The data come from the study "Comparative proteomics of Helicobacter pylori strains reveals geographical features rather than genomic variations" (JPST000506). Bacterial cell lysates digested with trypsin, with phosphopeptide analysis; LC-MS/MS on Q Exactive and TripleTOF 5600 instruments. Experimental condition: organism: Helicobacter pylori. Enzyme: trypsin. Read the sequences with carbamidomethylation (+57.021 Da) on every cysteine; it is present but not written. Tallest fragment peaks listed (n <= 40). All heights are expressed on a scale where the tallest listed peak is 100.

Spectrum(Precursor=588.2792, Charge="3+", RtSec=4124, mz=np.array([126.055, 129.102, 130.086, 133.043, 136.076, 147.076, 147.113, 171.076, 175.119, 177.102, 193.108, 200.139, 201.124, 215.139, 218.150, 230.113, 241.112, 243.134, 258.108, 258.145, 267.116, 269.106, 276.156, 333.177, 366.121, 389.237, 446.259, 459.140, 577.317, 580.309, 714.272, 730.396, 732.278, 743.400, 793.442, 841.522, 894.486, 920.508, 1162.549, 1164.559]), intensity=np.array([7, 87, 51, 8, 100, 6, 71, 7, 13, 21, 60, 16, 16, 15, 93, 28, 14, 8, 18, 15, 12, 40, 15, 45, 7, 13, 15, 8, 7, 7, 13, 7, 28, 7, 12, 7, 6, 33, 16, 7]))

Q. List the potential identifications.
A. HMDGFGSHTFSLIN(deam)AK (confidence 0.99)

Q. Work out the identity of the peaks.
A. y1-H2O (129.102), y1-NH3 (130.086), y1 (147.113), y2-H2O (200.139), y2-NH3 (201.124), y2 (218.150), a2 (241.112), b2 (269.106), y3 (333.177), b3-H2O (366.121), y4 (446.259), b7-H2O (714.272), b7 (732.278), y7 (793.442), y8 (894.486)

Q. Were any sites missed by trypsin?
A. No.